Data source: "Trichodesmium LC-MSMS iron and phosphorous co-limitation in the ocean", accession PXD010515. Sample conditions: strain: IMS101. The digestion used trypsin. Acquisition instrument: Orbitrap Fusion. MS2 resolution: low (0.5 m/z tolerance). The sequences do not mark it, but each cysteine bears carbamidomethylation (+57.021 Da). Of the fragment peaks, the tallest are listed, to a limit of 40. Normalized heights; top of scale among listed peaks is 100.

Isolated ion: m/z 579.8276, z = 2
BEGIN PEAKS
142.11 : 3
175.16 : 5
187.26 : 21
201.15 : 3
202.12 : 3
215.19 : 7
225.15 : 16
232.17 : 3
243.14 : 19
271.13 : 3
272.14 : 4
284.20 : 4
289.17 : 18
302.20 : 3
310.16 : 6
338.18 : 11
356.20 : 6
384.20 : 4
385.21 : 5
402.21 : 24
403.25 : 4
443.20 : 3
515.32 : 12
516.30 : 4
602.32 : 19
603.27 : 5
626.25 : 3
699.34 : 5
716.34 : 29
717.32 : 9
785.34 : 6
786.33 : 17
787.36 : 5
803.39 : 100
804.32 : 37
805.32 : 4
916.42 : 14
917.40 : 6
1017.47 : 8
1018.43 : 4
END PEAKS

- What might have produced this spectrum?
  [Acetyl]-VTLSNSIIGGR
Estimated confidence: 99%
Not ruled out: none found

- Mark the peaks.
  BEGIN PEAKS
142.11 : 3 b1
175.16 : 5 y1
187.26 : 21 n/a
201.15 : 3 n/a
202.12 : 3 n/a
215.19 : 7 n/a
225.15 : 16 b2-H2O
232.17 : 3 y2
243.14 : 19 b2
271.13 : 3 y3-H2O
272.14 : 4 y3-NH3
284.20 : 4 n/a
289.17 : 18 y3
302.20 : 3 n/a
310.16 : 6 n/a
338.18 : 11 b3-H2O
356.20 : 6 b3
384.20 : 4 y4-H2O
385.21 : 5 y4-NH3
402.21 : 24 y4
403.25 : 4 y4 isotope
443.20 : 3 b4
515.32 : 12 y5
516.30 : 4 y5 isotope
602.32 : 19 y6
603.27 : 5 y6 isotope
626.25 : 3 b6-H2O
699.34 : 5 y7-NH3
716.34 : 29 y7
717.32 : 9 y7 isotope
785.34 : 6 y8-H2O
786.33 : 17 y8-NH3
787.36 : 5 y8-NH3 isotope
803.39 : 100 y8
804.32 : 37 y8 isotope
805.32 : 4 n/a
916.42 : 14 y9
917.40 : 6 y9 isotope
1017.47 : 8 y10
1018.43 : 4 y10 isotope
END PEAKS

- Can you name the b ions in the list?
  b1, b2, b3 and b4.